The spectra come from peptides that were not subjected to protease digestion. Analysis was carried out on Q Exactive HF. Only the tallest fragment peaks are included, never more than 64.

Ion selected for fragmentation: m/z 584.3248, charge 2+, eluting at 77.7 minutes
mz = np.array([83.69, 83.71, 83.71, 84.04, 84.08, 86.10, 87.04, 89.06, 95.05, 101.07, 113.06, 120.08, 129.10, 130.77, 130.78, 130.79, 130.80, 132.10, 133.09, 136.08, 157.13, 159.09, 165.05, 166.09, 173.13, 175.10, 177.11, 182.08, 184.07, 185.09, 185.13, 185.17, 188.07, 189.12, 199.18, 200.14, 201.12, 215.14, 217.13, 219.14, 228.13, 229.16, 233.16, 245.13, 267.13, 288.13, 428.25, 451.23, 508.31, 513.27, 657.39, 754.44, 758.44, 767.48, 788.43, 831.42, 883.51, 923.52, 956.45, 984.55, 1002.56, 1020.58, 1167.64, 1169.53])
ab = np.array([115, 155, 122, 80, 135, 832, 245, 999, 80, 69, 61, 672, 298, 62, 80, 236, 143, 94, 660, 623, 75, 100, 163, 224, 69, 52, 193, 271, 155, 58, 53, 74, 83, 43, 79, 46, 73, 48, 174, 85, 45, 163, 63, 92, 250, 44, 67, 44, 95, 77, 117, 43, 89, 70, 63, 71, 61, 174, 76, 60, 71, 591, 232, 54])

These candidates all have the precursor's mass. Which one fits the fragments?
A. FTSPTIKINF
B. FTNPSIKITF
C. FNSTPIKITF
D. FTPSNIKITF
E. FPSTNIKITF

The answer is E.

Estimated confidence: 0.99
What each peak is: 86.10 = imm. L/I, 120.08 = imm. F, 1020.58 = y9, 267.13 = y2, 1167.64 = prec, 166.09 = y1, 217.13 = a2, 923.52 = y8, 84.08 = imm. K-NH3, 508.31 = y4, 245.13 = b2, 513.27 = int(PSTNI), 1002.56 = b9, 788.43 = b7, 883.51 = b8-H2O, 984.55 = b9-H2O